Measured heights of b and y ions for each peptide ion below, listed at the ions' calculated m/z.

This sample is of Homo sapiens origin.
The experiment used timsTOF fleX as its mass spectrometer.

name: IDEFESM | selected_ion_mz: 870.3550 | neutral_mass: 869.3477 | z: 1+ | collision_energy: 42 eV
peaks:
mz:634.272 int:100 "b5"
mz:505.229 int:96 "b4"
mz:229.118 int:92 "b2"
mz:513.201 int:50 "y4"
mz:358.161 int:45 "b3"
mz:757.271 int:43 "y6"
mz:642.244 int:38 "y5"
mz:721.304 int:26 "b6"
$$$$

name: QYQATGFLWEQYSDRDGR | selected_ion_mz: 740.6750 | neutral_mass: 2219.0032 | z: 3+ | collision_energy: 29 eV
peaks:
mz:814.876 int:100 "y13++"
mz:865.400 int:76 "y14++"
mz:786.365 int:61 "y12++"
mz:1046.480 int:60 "y17++"
mz:900.919 int:54 "y15++"
mz:1023.453 int:54 "b17++"
mz:649.294 int:48 "b6"
mz:232.140 int:42 "y2"
mz:712.831 int:42 "y11++"
mz:420.188 int:38 "b3"
mz:491.225 int:31 "b4"
mz:964.948 int:13 "y16++"
$$$$

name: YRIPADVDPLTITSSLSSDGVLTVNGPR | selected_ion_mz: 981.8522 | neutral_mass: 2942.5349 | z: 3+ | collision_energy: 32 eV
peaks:
mz:1251.160 int:100 "b24++"
mz:915.486 int:96 "b17++"
mz:1016.515 int:95 "b19++"
mz:728.396 int:84 "b13++"
mz:643.352 int:79 "y6"
mz:1201.626 int:76 "b23++"
mz:959.002 int:70 "b18++"
mz:959.018 int:69 "y19++"
mz:1094.560 int:69 "b21++"
mz:1114.585 int:68 "y11"
mz:657.854 int:67 "y13++"
mz:329.193 int:65 "y3"
mz:542.305 int:58 "y5"
mz:756.436 int:58 "y7"
mz:1390.743 int:58 "y27++"
mz:855.505 int:50 "y8"
mz:1027.521 int:50 "b9"
mz:1336.693 int:47 "b26++"
mz:1151.102 int:45 "b22++"
mz:871.970 int:43 "b16++"
mz:443.236 int:42 "y4"
mz:1201.617 int:26 "y12"
mz:1241.652 int:23 "b11"
mz:912.526 int:19 "y9"
mz:1027.553 int:19 "y10"
$$$$

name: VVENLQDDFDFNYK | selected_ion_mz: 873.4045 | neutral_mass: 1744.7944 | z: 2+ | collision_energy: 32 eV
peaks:
mz:555.314 int:100 "b5"
mz:683.372 int:77 "b6"
mz:442.230 int:71 "b4"
mz:424.219 int:68 "y3"
mz:571.287 int:61 "y4"
mz:310.176 int:51 "y2"
mz:833.383 int:47 "y6"
mz:1060.495 int:43 "b9"
mz:1063.437 int:43 "y8"
mz:798.399 int:41 "b7"
mz:1418.622 int:40 "y11"
mz:686.314 int:39 "y5"
mz:1191.495 int:39 "y9"
mz:1175.521 int:38 "b10"
mz:948.410 int:30 "y7"
mz:913.426 int:23 "b8"
mz:1322.590 int:23 "b11"
$$$$

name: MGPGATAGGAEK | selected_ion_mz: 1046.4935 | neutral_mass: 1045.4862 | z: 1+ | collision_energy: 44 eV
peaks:
mz:414.181 int:100 "b5"
mz:858.432 int:94 "y10"
mz:515.228 int:79 "b6"
mz:286.122 int:76 "b3"
mz:633.320 int:62 "y7"
mz:461.235 int:48 "y5"
mz:915.453 int:32 "y11"
mz:900.388 int:23 "b11"
mz:586.265 int:12 "b7"
$$$$